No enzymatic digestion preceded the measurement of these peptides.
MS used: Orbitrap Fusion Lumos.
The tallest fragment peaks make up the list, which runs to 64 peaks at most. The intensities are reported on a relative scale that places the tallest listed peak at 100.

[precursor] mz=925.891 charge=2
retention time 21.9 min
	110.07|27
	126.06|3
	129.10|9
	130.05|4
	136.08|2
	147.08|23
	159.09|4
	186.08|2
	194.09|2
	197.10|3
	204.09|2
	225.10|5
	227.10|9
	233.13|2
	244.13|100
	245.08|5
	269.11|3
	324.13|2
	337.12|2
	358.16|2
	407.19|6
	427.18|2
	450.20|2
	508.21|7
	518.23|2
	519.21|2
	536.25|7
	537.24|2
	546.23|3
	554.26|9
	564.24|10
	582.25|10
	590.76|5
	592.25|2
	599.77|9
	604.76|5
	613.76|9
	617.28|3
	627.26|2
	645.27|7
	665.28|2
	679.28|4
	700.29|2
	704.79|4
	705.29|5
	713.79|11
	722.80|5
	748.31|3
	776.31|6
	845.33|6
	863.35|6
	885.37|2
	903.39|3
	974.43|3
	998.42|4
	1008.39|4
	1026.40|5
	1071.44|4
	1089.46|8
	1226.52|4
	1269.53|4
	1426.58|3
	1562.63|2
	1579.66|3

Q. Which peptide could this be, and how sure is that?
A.
  EDLSHPSHADHMSYPQ (prob. 99%)

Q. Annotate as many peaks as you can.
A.
- y1, 147.08
- y2, 244.13
- y3, 407.19
- y11, 1269.53
- b2, 245.08
- b3, 358.16
- b5, 582.25
- b8, 903.39
- b9, 974.43
- b10, 1089.46
- b11, 1226.52
- b11^2, 613.76
- b12^2, 679.28
- b13^2, 722.80
- y1-NH3, 130.05
- y2-NH3, 227.10
- b4-H2O, 427.18
- b5-H2O, 564.24
- b10-H2O, 1071.44
- b11-H2O^2, 604.76
- b13-H2O, 1426.58
- b13-H2O^2, 713.79
- a5, 554.26
- int. SH-CO, 197.10
- int. SH, 225.10
- int. HM, 269.11
- int. HAD, 324.13
- int. PSHAD, 508.21
- int. PSHADH, 645.27
- H immonium, 110.07
- Y immonium, 136.08

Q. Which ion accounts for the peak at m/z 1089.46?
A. m/z 1089.46 represents b10, namely the first 10 residues (EDLSHPSHAD), charge 1+.

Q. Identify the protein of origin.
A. AstB (A0A2U9PFQ0), residues 23 to 38.